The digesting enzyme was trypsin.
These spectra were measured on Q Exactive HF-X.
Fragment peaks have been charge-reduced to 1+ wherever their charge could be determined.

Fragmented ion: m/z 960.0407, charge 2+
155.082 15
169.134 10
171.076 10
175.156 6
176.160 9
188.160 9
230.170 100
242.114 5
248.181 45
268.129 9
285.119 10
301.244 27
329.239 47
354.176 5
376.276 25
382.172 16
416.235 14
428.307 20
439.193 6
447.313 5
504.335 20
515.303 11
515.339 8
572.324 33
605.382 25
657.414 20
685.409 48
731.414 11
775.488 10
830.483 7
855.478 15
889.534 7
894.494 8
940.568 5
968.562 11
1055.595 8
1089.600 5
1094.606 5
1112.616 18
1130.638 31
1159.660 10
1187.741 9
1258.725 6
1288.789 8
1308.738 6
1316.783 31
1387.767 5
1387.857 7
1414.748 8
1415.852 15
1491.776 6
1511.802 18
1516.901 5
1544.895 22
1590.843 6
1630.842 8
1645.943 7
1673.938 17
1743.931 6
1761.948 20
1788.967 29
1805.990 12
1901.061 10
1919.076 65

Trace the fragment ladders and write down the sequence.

The neutral mass calculated from the precursor m/z 960.0407 and charge 2+ is 1918.067 Da.

For the y series, read from the C-terminus and start from water plus a proton (19.018):
y(n) 1089.600: +1070.582 = a stretch of undetermined residues
y(n) 1491.776: +402.176 = a stretch of undetermined residues
y(n) 1590.843: +99.067 = V
Delta (MH+ - last y): 328.23 = V with the terminal +229.16

Series: b; read from: N-terminus; start: a proton (1.007):
b1 329.239: +328.232 = V with the terminal +229.16
b2 428.307: +99.068 = V
b3 515.339: +87.032 = S
b5 731.414: +216.075 = a gap that could be D + T, or E + S
b6 830.483: +99.069 = V
b7 1187.741: +357.258 = K(+229.16)
b8 1316.783: +129.042 = E
b9 1415.852: +99.069 = V
b10 1544.895: +129.043 = E
b11 1673.938: +129.043 = E
From: last b ion; to: whole peptide (MH+ - H2O); difference: 227.13 = a gap that could be A + R, or L/I + N, or Q + V

Sequence with mass gaps: [TMT6plex]-VVS[216.075]VK[TMT6plex]EVEE[227.13].

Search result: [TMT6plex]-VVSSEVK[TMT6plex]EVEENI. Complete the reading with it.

SE weighs 216.075, for the gap of 216.075.
NI weighs 227.127, for the gap of 227.13.
Peptide mass: 1918.066 Da (calculated).

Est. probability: 0.99
Interpreted peaks:
m/z 230.170: intact tag
m/z 301.244: a1
m/z 329.239: b1
m/z 428.307: b2
m/z 515.339: b3
m/z 731.414: b5
m/z 830.483: b6
m/z 894.494: b12 2+
m/z 1089.600: y7
m/z 1187.741: b7
m/z 1288.789: a8
m/z 1316.783: b8
m/z 1387.857: a9
m/z 1415.852: b9
m/z 1491.776: y11
m/z 1516.901: a10
m/z 1544.895: b10
m/z 1590.843: y12
m/z 1645.943: a11
m/z 1673.938: b11
m/z 1919.076: precursor